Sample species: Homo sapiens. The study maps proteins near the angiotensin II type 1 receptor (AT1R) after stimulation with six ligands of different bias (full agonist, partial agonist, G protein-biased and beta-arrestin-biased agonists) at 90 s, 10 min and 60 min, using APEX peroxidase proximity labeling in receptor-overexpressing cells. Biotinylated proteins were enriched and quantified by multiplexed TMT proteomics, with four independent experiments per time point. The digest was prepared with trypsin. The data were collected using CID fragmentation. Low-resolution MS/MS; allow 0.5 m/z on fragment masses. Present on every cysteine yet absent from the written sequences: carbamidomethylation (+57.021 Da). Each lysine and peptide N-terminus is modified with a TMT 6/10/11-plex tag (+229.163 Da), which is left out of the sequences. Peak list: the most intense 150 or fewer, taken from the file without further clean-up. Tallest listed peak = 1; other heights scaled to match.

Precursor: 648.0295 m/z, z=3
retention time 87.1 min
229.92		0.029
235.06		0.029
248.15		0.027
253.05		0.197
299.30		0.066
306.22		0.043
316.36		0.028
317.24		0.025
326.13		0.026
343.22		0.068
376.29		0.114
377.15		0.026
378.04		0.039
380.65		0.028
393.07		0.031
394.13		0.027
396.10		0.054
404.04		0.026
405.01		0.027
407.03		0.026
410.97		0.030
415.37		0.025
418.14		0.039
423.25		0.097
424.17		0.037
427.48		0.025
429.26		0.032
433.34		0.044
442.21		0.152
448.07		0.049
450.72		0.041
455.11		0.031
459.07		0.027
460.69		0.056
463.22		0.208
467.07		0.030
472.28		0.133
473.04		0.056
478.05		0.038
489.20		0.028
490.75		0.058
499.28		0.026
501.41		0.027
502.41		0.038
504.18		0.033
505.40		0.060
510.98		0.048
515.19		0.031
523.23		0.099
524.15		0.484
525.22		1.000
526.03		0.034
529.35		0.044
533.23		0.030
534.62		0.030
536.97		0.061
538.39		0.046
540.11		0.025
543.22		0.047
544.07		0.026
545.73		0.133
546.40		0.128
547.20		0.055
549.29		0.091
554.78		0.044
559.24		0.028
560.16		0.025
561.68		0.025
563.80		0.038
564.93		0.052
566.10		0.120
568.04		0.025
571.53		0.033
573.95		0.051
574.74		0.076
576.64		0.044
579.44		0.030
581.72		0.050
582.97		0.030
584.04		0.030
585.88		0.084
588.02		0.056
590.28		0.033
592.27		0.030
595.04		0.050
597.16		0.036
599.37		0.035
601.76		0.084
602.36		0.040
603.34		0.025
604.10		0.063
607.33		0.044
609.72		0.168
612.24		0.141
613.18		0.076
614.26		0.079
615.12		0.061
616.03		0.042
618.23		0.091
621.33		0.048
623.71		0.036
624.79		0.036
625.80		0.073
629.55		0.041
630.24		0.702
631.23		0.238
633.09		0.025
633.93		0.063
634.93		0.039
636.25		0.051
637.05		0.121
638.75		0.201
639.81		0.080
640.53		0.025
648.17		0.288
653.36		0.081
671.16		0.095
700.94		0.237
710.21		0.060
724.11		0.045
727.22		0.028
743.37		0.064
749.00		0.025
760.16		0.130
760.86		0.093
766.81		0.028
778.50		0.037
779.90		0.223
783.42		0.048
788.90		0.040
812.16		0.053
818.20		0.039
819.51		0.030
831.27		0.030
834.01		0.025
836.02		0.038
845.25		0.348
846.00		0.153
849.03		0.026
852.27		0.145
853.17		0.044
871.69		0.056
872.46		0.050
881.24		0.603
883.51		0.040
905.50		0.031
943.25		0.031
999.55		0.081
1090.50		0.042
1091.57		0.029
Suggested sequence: ISAIESLFGASLTGIAY, probability 90%
PTMs: only the fixed ones; Elemental formula: C87[13C]4H145N18[15N]O27; Theoretical neutral mass: 1941.0662 Da; Mass error: +0.2 ppm; Share of listed intensity explained: 30%; Bonds covered: 11 of 16; Organism: Homo sapiens; Specificity: one end was not made by the enzyme
Annotated peaks: b16++ at 881.24, y5 at 524.15, b15++ at 845.25, b12-H2O++ at 700.94, b14-H2O++ at 779.90, y2 at 253.05, b10++ at 609.72, y9 at 852.27, b8++ at 545.73, b7++ at 472.28, b13++ at 760.16, y6 at 637.05, y4 at 423.25, y10 at 999.55, b11++ at 653.36, b4 at 614.26, b1 at 343.22, b5 at 743.37, y9 isotope at 853.17, b8 at 1090.50, y4 isotope at 424.17, b8 isotope at 1091.57